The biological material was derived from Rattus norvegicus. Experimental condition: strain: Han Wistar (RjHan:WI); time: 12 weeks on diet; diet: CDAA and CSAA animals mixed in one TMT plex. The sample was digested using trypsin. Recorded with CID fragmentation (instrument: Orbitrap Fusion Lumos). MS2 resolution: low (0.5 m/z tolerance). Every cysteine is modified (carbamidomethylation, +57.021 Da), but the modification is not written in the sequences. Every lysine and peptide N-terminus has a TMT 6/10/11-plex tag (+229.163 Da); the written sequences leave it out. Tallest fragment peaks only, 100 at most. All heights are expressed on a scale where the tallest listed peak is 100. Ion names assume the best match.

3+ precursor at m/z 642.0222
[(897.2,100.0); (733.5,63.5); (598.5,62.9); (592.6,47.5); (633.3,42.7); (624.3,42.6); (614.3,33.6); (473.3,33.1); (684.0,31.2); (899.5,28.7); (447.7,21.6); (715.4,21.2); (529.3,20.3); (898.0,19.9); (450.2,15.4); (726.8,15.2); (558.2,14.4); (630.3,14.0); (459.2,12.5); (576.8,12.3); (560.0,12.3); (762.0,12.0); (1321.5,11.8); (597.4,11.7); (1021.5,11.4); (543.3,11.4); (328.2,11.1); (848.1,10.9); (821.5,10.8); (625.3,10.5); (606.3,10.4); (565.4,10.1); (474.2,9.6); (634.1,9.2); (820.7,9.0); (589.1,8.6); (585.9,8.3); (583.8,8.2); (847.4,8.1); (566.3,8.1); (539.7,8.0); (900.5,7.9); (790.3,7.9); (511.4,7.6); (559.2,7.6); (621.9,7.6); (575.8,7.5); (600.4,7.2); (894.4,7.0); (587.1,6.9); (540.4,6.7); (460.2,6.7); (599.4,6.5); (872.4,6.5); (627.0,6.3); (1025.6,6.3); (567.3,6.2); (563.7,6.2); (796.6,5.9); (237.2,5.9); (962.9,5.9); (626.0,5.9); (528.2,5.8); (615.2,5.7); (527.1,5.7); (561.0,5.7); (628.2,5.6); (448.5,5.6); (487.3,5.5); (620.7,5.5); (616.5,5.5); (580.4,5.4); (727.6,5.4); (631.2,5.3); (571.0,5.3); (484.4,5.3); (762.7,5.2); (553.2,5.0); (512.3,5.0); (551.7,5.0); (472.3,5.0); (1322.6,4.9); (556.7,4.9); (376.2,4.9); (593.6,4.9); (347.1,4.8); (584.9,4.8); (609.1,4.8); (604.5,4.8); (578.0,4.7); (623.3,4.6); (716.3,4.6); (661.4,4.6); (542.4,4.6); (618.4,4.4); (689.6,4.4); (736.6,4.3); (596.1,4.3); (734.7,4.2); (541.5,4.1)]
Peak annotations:
* 459.2 = y_5+
* 558.2 = y_6+
* 1025.6 = y_11+
* 487.3 = b_3+
* 600.4 = b_4+
* 715.4 = b_5+
* 899.5 = b_7+
* 684.0 = b_12++
* 733.5 = b_13++
* 762.0 = b_14++
* 847.4 = b_16++
* 897.2 = b_17++
* 328.2 = y_3-NH3+
* 716.3 = b_5+ isotope
* 900.5 = b_7+ isotope
Sequence: GSILDPSPEAAVVGGNVL, high, 90%
Share of listed intensity explained: 28% | Bond coverage: 9 of 17 | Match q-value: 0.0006 | Protein: 5-oxoprolinase (Oplah, P97608) | Residues: 1064-1081 | Taxon: Rattus norvegicus